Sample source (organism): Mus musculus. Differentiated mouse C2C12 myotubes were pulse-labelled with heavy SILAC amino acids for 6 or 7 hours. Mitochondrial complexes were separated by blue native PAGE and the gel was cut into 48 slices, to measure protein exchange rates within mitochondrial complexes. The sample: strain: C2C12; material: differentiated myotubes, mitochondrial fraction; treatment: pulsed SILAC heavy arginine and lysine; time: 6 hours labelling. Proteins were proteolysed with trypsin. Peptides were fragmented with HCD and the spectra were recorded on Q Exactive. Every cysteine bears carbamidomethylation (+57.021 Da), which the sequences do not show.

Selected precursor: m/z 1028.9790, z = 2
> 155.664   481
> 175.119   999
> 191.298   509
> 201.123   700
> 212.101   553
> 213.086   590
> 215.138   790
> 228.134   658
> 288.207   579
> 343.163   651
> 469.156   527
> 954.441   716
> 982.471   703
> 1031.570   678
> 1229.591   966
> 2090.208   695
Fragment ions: no ion series assigned
First choice: unassigned
Precursor neutral mass: 2055.943 Da